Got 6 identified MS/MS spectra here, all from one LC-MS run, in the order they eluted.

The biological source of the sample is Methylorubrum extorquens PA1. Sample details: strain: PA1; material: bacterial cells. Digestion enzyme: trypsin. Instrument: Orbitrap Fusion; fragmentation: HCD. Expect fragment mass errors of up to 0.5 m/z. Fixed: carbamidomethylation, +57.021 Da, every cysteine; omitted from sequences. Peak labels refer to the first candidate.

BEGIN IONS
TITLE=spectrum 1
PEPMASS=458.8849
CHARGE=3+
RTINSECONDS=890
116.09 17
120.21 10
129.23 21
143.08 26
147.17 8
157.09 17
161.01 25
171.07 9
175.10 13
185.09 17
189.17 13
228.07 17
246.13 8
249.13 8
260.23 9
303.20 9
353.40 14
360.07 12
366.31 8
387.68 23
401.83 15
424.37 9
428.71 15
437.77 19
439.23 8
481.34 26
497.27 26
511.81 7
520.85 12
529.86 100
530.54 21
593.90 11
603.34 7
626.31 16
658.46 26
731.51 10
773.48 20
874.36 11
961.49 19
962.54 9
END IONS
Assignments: 175.10 [y1]; 303.20 [y2]; 360.07 [y3]; 497.27 [y4]; 249.13 [y4 2+]; 626.31 [y5]; 773.48 [y6]; 387.68 [y6 2+]; 874.36 [y7]; 437.77 [y7 2+]; 961.49 [y8]; 481.34 [y8 2+]; 529.86 [y9 2+]; 593.90 [y11 2+]; 189.17 [b2]; 246.13 [b3]; 157.09 [y1-H2O]; 520.85 [y9-H2O 2+]; 171.07 [b2-H2O]; 228.07 [b3-H2O]; 366.31 [b8-H2O 2+]; 161.01 [a2]; 120.21 [imm(F)]; 962.54 [y8 isotope]
Best candidate: STGAPSTFEHGQR, probability 99%
Mods: none

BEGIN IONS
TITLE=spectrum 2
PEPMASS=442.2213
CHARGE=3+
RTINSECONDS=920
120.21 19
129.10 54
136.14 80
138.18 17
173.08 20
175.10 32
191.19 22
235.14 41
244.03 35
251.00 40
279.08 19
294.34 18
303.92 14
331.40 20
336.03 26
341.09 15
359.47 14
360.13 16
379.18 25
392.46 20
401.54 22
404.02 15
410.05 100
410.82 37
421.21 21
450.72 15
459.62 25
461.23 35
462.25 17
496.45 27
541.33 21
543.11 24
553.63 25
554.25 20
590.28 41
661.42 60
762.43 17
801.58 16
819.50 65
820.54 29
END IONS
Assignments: 175.10 [y1]; 360.13 [y3]; 461.23 [y4]; 590.28 [y5]; 661.42 [y6]; 331.40 [y6 2+]; 762.43 [y7]; 819.50 [y8]; 410.05 [y8 2+]; 459.62 [y9 2+]; 541.33 [y10 2+]; 129.10 [b2]; 244.03 [b3]; 450.72 [y9-H2O 2+]; 379.18 [a4]; 136.14 [imm(Y)]; 820.54 [y8 isotope]
Best candidate: AGDYVGTAETGKR, probability 99%
Mods: none

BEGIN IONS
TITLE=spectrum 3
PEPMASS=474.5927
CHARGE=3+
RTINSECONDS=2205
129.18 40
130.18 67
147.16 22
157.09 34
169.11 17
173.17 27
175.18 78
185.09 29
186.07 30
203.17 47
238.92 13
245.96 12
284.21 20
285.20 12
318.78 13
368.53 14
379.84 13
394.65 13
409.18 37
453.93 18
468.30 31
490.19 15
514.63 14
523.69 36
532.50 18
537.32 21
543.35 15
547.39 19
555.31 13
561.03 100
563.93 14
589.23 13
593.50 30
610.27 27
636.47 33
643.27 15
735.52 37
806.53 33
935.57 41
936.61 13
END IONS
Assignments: 147.16 [y1]; 409.18 [y3]; 537.32 [y4]; 636.47 [y5]; 318.78 [y5 2+]; 735.52 [y6]; 245.96 [y6 3+]; 806.53 [y7]; 935.57 [y8]; 468.30 [y8 2+]; 532.50 [y9 2+]; 561.03 [y10 2+]; 610.27 [y11 2+]; 203.17 [b2]; 129.18 [y1-H2O]; 185.09 [b2-H2O]; 284.21 [b3-H2O]; 175.18 [a2]; 936.61 [y8 isotope]
Best candidate: TTVGQEAVVKFDK, probability 99%
Mods: none

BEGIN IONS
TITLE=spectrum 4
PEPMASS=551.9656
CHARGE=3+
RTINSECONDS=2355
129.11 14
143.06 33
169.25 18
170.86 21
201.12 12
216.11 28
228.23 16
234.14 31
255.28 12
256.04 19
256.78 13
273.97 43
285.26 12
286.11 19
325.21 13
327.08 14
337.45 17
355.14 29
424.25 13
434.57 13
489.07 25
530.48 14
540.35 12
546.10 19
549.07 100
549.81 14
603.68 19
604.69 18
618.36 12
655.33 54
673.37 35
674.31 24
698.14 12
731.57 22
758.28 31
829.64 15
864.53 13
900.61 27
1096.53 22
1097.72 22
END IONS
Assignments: 234.14 [y2]; 673.37 [y6]; 337.45 [y6 2+]; 829.64 [y8]; 900.61 [y9]; 1096.53 [y11]; 549.07 [y11 2+]; 273.97 [b3]; 655.33 [b7]; 129.11 [y1-H2O]; 256.04 [b3-H2O]; 355.14 [b4-H2O]; 546.10 [parent-H2O 3+]
Best candidate: DGTVGQPVAGVPKVDSK, probability 99%
Mods: none

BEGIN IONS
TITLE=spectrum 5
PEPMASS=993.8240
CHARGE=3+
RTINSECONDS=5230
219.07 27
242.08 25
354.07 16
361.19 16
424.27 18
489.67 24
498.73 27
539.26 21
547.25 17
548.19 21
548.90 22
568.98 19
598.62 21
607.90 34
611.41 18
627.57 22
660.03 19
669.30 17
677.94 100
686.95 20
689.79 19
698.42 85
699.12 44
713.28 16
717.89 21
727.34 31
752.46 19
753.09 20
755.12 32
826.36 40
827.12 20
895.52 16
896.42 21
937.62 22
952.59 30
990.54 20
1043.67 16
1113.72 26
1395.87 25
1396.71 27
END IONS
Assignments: 361.19 [y2]; 547.25 [y3]; 895.52 [y7]; 1395.87 [y12]; 698.42 [y12 2+]; 755.12 [y13 2+]; 424.27 [b5]; 727.34 [b8]; 826.36 [b9]; 1113.72 [b12]; 607.90 [b13 2+]; 686.95 [b15 2+]; 627.57 [b14-H2O 2+]; 677.94 [b15-H2O 2+]
Best candidate: ASAGHTAMVSTVTGTVLPGAQFGAGYWWR, probability 90%
Mods: none

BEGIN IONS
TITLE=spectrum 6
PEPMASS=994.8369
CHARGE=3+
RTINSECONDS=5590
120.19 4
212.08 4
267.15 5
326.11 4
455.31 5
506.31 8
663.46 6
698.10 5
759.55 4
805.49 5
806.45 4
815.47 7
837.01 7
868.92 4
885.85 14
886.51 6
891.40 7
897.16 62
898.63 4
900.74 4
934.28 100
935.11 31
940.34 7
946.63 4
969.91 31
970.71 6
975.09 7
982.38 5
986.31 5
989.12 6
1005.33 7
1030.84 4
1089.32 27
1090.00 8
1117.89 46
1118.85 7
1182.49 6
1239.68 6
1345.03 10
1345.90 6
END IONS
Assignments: 837.01 [y14 2+]; 885.85 [y15 2+]; 934.28 [y16 2+]; 969.91 [y17 2+]; 1005.33 [y18 2+]; 1089.32 [y20 2+]; 1117.89 [y21 2+]; 1345.03 [y25 2+]; 897.16 [y25 3+]; 267.15 [a2]; 989.12 [parent-H2O 3+]
Best candidate: FFPNNEGPAAAPPPPREPQSIFDAIFR, probability 90%
Mods: none